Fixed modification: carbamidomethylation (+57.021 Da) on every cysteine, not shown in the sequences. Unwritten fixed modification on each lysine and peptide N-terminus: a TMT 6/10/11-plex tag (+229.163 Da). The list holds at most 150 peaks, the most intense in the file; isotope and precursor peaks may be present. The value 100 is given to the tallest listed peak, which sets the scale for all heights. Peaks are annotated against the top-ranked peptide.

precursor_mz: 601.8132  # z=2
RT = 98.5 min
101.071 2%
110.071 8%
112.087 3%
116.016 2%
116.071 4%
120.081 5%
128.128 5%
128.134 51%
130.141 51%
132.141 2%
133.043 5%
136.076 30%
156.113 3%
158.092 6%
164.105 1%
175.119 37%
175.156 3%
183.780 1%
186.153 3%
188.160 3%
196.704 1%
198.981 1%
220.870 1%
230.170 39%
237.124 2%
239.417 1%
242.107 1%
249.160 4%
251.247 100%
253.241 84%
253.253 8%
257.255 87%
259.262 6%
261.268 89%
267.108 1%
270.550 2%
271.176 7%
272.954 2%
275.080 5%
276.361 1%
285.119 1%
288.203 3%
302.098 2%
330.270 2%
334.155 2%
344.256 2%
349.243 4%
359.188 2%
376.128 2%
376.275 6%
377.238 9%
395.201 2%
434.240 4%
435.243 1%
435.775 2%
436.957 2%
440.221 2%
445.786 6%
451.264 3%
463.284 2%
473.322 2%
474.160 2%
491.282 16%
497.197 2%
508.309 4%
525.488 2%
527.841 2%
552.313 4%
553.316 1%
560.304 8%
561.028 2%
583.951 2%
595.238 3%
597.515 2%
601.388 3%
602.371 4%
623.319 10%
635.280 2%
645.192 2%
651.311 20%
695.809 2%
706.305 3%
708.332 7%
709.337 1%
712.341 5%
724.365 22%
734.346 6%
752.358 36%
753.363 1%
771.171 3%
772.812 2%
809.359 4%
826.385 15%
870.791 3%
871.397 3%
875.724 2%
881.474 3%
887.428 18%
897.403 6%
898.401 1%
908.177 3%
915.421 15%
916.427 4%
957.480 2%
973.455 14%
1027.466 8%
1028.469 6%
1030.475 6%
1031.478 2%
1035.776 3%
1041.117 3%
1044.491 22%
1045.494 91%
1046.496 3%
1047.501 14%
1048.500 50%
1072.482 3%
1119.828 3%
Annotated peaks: 175.119 = y1, 288.203 = y2, 451.264 = y3, 552.313 = y4, 712.341 = y5, 826.385 = y6, 377.238 = b1, 491.282 = b2, 651.311 = b3, 752.358 = b4, 915.421 = b5, 158.092 = y1-NH3, 271.176 = y2-NH3, 434.240 = y3-NH3, 809.359 = y6-NH3, 734.346 = b4-H2O, 897.403 = b5-H2O, 349.243 = a1, 463.284 = a2, 623.319 = a3, 724.365 = a4, 887.428 = a5, 376.128 = internal NCT, 112.087 = immonium R-NH3, 120.081 = immonium F, 133.043 = immonium C(cam), 136.076 = immonium Y, 230.170 = tag ion, 128.128 = tag reporter, 128.134 = tag reporter, 130.141 = tag reporter, 435.243 = y3-NH3 13C, 553.316 = y4 13C, 753.363 = b4 13C, 898.401 = b5-H2O 13C, 916.427 = b5 13C
Peptide call: FNCTYLR [secure]
Formula: C51[13C]4H84N13[15N]O14S
Precursor mass error: +0.1 ppm
Share of listed intensity explained: 37%
Backbone bonds with an ion: 6 of 6
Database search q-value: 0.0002
Precursor neutral mass: 1201.612 Da

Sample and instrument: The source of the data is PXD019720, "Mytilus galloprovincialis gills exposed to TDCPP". The sample analysed here came from Mytilus galloprovincialis. The sample: run type: fraction series; material: gills; mixed conditions: control, solvent control (acetone) and TDCPP 10 µg/L at 7 and 28 days; extract: high pH reversed-phase peptide fraction; fraction: fraction 6. The proteins had been digested by trypsin. The mass spectrometer used for acquisition was LTQ Orbitrap Elite.